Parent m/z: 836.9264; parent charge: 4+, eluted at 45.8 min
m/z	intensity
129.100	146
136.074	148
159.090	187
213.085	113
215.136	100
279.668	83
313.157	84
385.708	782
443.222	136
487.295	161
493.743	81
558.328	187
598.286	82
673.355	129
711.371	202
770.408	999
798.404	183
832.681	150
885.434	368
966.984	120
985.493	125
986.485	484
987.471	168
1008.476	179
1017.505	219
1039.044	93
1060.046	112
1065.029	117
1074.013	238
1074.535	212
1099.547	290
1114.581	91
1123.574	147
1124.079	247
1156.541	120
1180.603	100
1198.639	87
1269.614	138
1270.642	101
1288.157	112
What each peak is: 770.408 y7 | 385.708 y7^2 | 986.485 y9 | 885.434 y8 | 1099.547 y10 | 1124.079 b20^2 isotope | 1074.013 b19^2 | 1017.505 b18^2 | 711.371 b6 | 558.328 y5 | 159.090 imm. W | 798.404 b7 | 1008.476 b18-H2O^2 | 487.295 y4 | 832.681 precursor-NH3^4 | 136.074 imm. Y | 1123.574 b20^2 | 129.100 y1-H2O | 1269.614 b11 | 443.222 y8^2 | 673.355 y6 | 966.984 b17^2 | 1156.541 b10 | 1065.029 b19-H2O^2 | 213.085 DP internal | 1288.157 b23^2 | 215.136 TL internal | 1180.603 y11-H2O | 1114.581 b20-H2O^2 | 1198.639 y11 | 313.157 b2 | 279.668 y5^2 | 598.286 b5 | 493.743 y9^2
Proposed sequence: [Acetyl]-NRPTSISWDGLDSGKLYTLVLTDPDAPSRK
Est. probability: 0.99
Mods: acetylation on the N-terminus
Chemical formula: C147H234N40O49
Calculated mass: 3343.7048 Da
Mass error: -8.5 ppm
Explained intensity: 90%
Species: Homo sapiens
Neutral mass: 3343.676 Da
Order not shown by the fragments: N1-R2, P3-S5, W8-G10, D12-Y17, P27-K30

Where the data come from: Sample origin: Homo sapiens. Digest: trypsin. Fragmentation = HCD.